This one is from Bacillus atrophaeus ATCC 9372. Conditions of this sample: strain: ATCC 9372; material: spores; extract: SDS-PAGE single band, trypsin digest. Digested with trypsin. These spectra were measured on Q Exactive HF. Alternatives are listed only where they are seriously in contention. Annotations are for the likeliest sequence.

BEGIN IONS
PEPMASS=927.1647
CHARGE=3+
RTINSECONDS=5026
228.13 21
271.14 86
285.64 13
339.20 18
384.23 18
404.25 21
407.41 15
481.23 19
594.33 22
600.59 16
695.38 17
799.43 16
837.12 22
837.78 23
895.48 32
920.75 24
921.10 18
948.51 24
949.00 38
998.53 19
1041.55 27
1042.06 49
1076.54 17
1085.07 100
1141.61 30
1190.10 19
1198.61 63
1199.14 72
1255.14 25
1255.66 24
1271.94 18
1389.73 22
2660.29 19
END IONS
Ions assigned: 1389.73 (y12), 695.38 (y12^2), 948.51 (y16^2), 1041.55 (y18^2 +SV), 1085.07 (y19^2 +S), 1141.61 (y20^2 +I), 1198.61 (y21^2 +N), 837.12 (y22^3 +L), 271.14 (b3 +GNV), 384.23 (b4 +L), 1076.54 (y19-17^2), 594.33 (b6-17), 228.13 (internal-LN), 339.20 (internal-QIP), 949.00 (y16^2 isotope), 1042.06 (y18^2 isotope)
Peptide: GNVLNISSVHQQIPRPLNVQYSTSK (90%)
Calculated monoisotopic mass: 2778.4777 Da; Bond coverage: 7 of 24; Protein's organism: Bacillus atrophaeus; Precursor neutral mass: 2778.472 Da